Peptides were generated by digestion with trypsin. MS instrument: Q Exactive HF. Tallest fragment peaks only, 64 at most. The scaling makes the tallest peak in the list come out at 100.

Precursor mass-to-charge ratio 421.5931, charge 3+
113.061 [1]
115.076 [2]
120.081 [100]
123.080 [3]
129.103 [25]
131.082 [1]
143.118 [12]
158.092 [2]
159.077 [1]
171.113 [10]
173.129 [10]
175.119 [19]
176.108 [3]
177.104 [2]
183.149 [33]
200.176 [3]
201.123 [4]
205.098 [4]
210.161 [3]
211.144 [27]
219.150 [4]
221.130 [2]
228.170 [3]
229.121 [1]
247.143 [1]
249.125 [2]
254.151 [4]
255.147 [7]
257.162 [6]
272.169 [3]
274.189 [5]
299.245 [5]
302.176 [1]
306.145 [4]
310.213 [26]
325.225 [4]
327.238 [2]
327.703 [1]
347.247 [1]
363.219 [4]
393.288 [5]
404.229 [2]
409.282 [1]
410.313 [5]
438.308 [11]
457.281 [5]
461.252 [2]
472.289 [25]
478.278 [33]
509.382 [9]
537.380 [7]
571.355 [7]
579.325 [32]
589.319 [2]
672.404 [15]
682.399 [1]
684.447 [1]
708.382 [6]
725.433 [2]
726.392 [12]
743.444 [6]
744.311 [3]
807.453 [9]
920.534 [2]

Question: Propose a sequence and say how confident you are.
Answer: KVPIVFTGFVR
Assignment confidence: 0.99

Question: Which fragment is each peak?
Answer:
y1: 175.119
y2: 274.189
y4: 478.278
y5: 579.325
y6: 726.392
b2: 228.170
b3: 325.225
b4: 438.308
b5: 537.380
b6: 684.447
y1-NH3: 158.092
y2-NH3: 257.162
y3-NH3: 404.229
y4-NH3: 461.252
y6-H2O: 708.382
y7-H2O: 807.453
y8-H2O: 920.534
b2-H2O: 210.161
b2-NH3: 211.144
a2: 200.176
a4: 410.313
a5: 509.382
int. TG-CO: 131.082
int. TG: 159.077
int. GF-CO: 177.104
int. GF: 205.098
int. VF-CO: 219.150
int. FT-CO: 221.130
int. VF: 247.143
int. FT: 249.125
int. FTG: 306.145
int. VPI: 310.213
int. VPIV: 409.282
int. PIVF: 457.281
immonium F: 120.081

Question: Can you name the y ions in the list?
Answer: y1, y2, y4, y5 and y6.